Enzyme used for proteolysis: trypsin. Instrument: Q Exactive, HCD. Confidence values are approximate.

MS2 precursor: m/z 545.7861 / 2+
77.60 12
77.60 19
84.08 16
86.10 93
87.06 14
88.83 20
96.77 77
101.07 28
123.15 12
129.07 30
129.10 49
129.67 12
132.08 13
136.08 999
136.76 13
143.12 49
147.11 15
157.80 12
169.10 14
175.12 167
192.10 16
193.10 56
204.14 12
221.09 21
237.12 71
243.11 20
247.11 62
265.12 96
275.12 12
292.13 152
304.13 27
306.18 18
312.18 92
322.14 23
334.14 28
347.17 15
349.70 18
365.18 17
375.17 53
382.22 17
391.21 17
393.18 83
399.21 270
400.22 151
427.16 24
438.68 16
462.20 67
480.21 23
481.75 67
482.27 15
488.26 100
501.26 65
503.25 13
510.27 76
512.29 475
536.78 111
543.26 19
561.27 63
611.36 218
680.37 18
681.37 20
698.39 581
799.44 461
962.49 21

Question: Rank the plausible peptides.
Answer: AGYTSVISHR [99%]

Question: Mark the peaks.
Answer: immonium L/I 86.10; a2 101.07; b2 129.07; immonium Y 136.08; y1 175.12; GY-CO internal 193.10; GY internal 221.09; YT-CO internal 237.12; YT-H2O internal 247.11; YT internal 265.12; b3 292.13; GYT-H2O internal 304.13; y5++ 306.18; y2 312.18; GYT internal 322.14; y6++ 349.70; a4 365.18; b4-H2O 375.17; y7-H2O++ 391.21; b4 393.18; y3 399.21; y7++ 400.22; b5-H2O 462.20; b5 480.21; y8++ 481.75; y9-H2O++ 501.26; y9++ 510.27; y4 512.29; precursor-H2O++ 536.78; b6-H2O 561.27; y5 611.36; y6-NH3 681.37; y6 698.39; y7 799.44